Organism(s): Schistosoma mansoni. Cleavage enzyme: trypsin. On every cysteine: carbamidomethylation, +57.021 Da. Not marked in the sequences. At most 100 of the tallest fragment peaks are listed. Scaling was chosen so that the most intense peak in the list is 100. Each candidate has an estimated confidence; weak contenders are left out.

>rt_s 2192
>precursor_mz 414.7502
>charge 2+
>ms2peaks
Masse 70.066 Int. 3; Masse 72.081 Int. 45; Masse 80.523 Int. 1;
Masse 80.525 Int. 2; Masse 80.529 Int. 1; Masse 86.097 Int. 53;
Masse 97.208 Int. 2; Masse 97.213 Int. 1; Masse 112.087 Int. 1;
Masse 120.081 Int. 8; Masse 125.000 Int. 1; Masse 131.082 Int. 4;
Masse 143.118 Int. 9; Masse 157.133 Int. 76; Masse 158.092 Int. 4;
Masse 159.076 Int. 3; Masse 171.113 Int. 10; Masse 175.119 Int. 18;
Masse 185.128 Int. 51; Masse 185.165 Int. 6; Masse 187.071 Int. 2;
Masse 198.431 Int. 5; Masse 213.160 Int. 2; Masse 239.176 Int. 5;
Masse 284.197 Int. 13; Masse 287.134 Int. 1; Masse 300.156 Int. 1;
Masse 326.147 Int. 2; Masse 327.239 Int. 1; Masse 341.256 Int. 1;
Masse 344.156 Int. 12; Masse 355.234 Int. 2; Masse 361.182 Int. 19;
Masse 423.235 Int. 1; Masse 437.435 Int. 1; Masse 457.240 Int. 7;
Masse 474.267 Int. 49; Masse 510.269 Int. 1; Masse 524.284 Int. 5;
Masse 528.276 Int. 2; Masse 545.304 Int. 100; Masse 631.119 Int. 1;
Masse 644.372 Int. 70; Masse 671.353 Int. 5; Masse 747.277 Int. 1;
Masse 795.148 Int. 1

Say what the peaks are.
72.081 [imm(V)] | 86.097 [imm(L/I)] | 112.087 [imm(R-NH3)] | 143.118 [internal-VA-CO] | 157.133 [a2] | 158.092 [y1-NH3] | 159.076 [internal-GE-CO] | 171.113 [internal-VA] | 175.119 [y1] | 185.128 [b2] | 185.165 [internal-LV-CO] | 187.071 [internal-GE] | 213.160 [internal-LV] | 284.197 [b3] | 287.134 [y2-NH3] | 300.156 [internal-LGE] | 327.239 [a4] | 344.156 [y3-NH3] | 355.234 [b4] | 361.182 [y3] | 457.240 [y4-NH3] | 474.267 [y4] | 528.276 [y5-NH3] | 545.304 [y5] | 644.372 [y6]

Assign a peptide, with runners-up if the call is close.
ALVALGER
P(correct): 0.99
Other possibilities: n/a

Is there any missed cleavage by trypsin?
Missed cleavages: none.